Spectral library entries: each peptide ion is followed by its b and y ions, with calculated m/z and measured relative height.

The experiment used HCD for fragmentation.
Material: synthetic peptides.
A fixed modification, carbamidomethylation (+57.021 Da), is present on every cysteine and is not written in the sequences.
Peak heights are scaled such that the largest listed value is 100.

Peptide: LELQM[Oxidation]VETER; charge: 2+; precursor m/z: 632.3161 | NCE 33
175.119 14 y1
243.134 100 b2
304.162 6 y2
317.164 1 y5(2+)
356.218 10 b3
390.681 2 y6(2+)
405.209 26 y3
454.711 10 y7(2+)
484.277 4 b4
511.253 15 y8(2+)
534.252 41 y4
631.312 3 b5
633.320 46 y5
730.380 1 b6
780.356 59 y6
908.414 35 y7
1021.498 31 y8
1150.541 7 y9

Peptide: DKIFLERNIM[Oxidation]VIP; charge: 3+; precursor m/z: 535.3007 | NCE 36
116.071 100 y1
229.155 2 y2
244.129 21 b2
357.213 19 b3
451.758 2 b7(2+)
504.282 6 b4
508.780 34 b8(2+)
550.810 1 y9(2+)
565.322 23 b9(2+)
617.366 3 b5
638.840 9 b10(2+)
902.509 2 b7
1016.552 9 b8

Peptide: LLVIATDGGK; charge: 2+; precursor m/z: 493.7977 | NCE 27
147.113 2 y1
204.134 1 y2
227.175 84 b2
261.156 10 y3
326.244 25 b3
331.179 1 y7(2+)
376.183 11 y4
380.714 7 y8(2+)
437.256 1 y9(2+)
439.328 2 b4
477.230 17 y5
510.365 1 b5
548.267 58 y6
661.352 77 y7
760.420 100 y8
873.504 8 y9

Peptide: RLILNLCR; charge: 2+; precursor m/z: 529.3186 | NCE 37
175.119 100 y1
248.684 3 b4(2+)
270.192 9 b2
305.705 3 b5(2+)
335.150 11 y2
362.247 3 b6(2+)
383.277 28 b3
448.234 11 y3
496.361 36 b4
562.277 28 y4
610.404 98 b5
675.361 55 y5
723.488 53 b6
788.445 86 y6
883.518 24 b7
901.529 97 y7

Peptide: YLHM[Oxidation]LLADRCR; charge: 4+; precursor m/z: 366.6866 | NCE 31
175.119 27 y1
246.129 80 y3(2+)
303.642 16 y4(2+)
335.150 10 y2
339.161 95 y5(2+)
395.703 72 y6(2+)
396.531 92 y9(3+)
414.214 22 b3
434.225 20 y10(3+)
452.245 100 y7(2+)
487.244 10 b8(2+)
491.251 9 y3
525.763 45 y8(2+)
561.249 4 b4
594.292 5 y9(2+)

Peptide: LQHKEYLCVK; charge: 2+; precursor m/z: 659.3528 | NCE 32
147.113 19 y1
242.150 15 b2
246.181 14 y2
379.209 24 b3
406.205 20 y6(2+)
406.212 20 y3
456.751 3 b7(2+)
470.252 5 y7(2+)
507.304 5 b4
519.296 7 y4
536.766 9 b8(2+)
538.781 100 y8(2+)
586.300 4 b9(2+)
602.811 5 y9(2+)
636.346 5 b5
682.359 15 y5
799.410 5 b6
811.402 35 y6
912.494 8 b7
939.497 42 y7
1072.524 6 b8
1076.556 37 y8
1171.593 5 b9

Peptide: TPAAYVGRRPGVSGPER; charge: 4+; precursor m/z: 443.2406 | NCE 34
175.119 12 y1
199.108 3 b2
270.145 1 b3
304.162 1 y2
357.202 1 b10(3+)
389.883 1 y11(3+)
399.709 1 y8(2+)
401.214 2 y3
438.242 2 b13(3+)
458.236 2 y4
477.260 5 y13(3+)
477.759 1 y9(2+)
500.939 26 y14(3+)
524.618 100 y15(3+)
545.268 4 y5
556.969 48 y16(3+)
563.809 1 b11(2+)
584.321 1 y11(2+)
660.335 1 b7
685.370 4 b14(2+)
715.387 1 y13(2+)
733.897 2 b15(2+)
750.905 1 y14(2+)
786.424 1 y15(2+)
798.410 4 y8
798.418 4 b16(2+)

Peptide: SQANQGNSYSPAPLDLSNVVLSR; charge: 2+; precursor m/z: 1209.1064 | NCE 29
175.119 12 y1
216.098 15 b2
262.151 27 y2
287.135 9 b3
375.235 36 y3
401.178 10 b4
474.303 33 y4
529.237 16 b5
573.372 7 y5
586.258 5 b6
687.415 9 y6
700.301 8 b7
774.447 23 y7
787.333 10 b8
887.531 27 y8
950.396 6 b9
1009.021 2 y19(2+)
1037.428 7 b10
1115.642 2 y10
1205.518 6 b12
1212.695 73 y11
1283.732 8 y12
1380.785 100 y13
1467.817 59 y14
1630.880 17 y15
1717.912 10 y16
1831.955 3 y17
1888.976 10 y18

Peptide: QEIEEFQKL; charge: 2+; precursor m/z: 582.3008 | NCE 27
132.102 15 y1
258.108 41 b2
260.197 77 y2
371.193 9 b3
388.255 16 y3
453.750 19 y7(2+)
516.753 16 b8(2+)
535.324 52 y4
629.278 8 b5
664.366 59 y5
793.409 100 y6
906.493 81 y7
1035.536 13 y8

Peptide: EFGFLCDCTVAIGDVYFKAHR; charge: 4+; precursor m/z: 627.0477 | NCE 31
171.108 3 y4(3+)
175.119 10 y1
277.118 3 b2
312.178 6 y2
329.693 2 y5(2+)
334.140 4 b3
383.215 13 y3
411.224 6 y6(2+)
460.759 13 y7(2+)
481.208 6 b4
511.310 9 y4
518.272 5 y8(2+)
546.783 52 y9(2+)
594.292 7 b5
603.325 48 y10(2+)
637.966 3 y16(3+)
638.844 100 y11(2+)
658.378 18 y5
688.378 31 y12(2+)
738.902 14 y13(2+)
754.323 3 b6
818.917 5 y14(2+)
821.442 23 y6
869.350 5 b7
876.430 6 y15(2+)
920.510 8 y7
956.446 4 y16(2+)
1029.380 2 b8
1035.537 3 y8
1092.558 19 y9
1130.428 4 b9
1205.643 3 y10
1276.680 4 y11

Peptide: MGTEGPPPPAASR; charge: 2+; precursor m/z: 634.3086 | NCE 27
189.069 8 b2
262.151 3 y2
290.117 13 b3
299.669 3 y6(2+)
348.195 7 y7(2+)
396.722 96 y8(2+)
419.159 15 b4
425.233 7 y9(2+)
476.181 11 b5
489.754 2 y10(2+)
501.278 8 y5
540.278 5 y11(2+)
568.788 3 y12(2+)
573.234 3 b6
598.331 25 y6
695.383 47 y7
792.436 100 y8
849.458 84 y9
978.500 11 y10
1136.569 2 y12

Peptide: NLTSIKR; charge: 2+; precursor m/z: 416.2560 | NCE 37
175.119 53 y1
228.134 9 b2
252.169 4 y4(2+)
302.692 3 y5(2+)
303.214 11 y2
416.298 9 y3
503.330 41 y4
604.378 100 y5
717.462 7 y6

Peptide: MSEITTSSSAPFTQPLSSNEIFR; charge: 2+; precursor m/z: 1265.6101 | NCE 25
175.119 5 y1
322.187 6 y2
348.122 8 b3
435.271 3 y3
461.206 5 b4
562.254 5 b5
564.314 2 y4
663.302 4 b6
678.357 4 y5
750.334 4 b7
765.389 8 y6
768.396 4 y13(2+)
837.366 4 b8
852.421 13 y7
924.398 2 b9
934.463 2 y17(2+)
995.435 11 b10
1035.510 2 y19(2+)
1062.558 67 y9
1190.616 15 y10
1239.556 2 b12
1291.664 11 y11
1340.604 3 b13
1438.733 2 y12
1468.662 7 b14
1535.785 100 y13
1606.822 14 y14
1678.799 2 b16
1693.854 10 y15
1780.886 7 y16
1867.918 5 y17
1968.966 3 y18

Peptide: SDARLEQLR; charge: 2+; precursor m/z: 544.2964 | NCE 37
175.119 12 y1
203.066 5 b2
274.103 1 b3
288.203 2 y2
329.698 1 y5(2+)
336.669 1 b6(2+)
400.698 1 b7(2+)
407.748 1 y6(2+)
416.262 6 y3
430.204 2 b4
443.267 100 y7(2+)
500.780 1 y8(2+)
543.289 1 b5
545.304 7 y4
658.388 13 y5
672.331 5 b6
800.390 5 b7
913.474 1 b8